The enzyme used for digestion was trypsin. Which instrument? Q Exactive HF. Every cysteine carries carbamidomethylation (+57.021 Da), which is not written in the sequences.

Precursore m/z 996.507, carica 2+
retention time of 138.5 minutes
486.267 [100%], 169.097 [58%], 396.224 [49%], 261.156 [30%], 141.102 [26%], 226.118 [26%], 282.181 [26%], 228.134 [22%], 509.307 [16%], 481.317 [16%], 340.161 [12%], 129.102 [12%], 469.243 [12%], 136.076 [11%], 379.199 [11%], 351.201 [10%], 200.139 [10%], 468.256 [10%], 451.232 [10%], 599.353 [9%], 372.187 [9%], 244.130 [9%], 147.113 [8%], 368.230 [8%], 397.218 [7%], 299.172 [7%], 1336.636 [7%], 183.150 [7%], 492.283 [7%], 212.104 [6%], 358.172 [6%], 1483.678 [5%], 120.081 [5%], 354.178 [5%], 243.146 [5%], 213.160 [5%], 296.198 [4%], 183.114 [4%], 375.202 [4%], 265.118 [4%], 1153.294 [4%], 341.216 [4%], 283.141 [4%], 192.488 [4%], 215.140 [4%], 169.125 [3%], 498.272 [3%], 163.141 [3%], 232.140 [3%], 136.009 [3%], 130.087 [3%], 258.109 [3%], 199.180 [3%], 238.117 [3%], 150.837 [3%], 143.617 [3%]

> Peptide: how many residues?
It contains 17 residues.

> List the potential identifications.
PALNIFSETYQELPQNK
Confidence in the match: 99%

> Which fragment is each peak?
immonium F at 120.08; y1-H2O at 129.10; y1-NH3 at 130.09; immonium Y at 136.08; a2 at 141.10; y1 at 147.11; b2 at 169.10; int(LN-CO) at 200.14; int(PQ) at 226.12; int(LN) at 228.13; y2-H2O at 243.15; y2-NH3 at 244.13; int(QE) at 258.11; y2 at 261.16; int(TY) at 265.12; b3 at 282.18; int(ALN) at 299.17; int(PQN) at 340.16; int(LNI) at 341.22; a4 at 368.23; y3-NH3 at 372.19; int(NIF) at 375.20; b4-NH3 at 379.20; b4 at 396.22; y4-H2O at 468.26; y4-NH3 at 469.24; a5 at 481.32; y4 at 486.27; b5-NH3 at 492.28; b5 at 509.31; y5 at 599.35; y11 at 1336.64

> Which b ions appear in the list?
b2, b3, b4 and b5.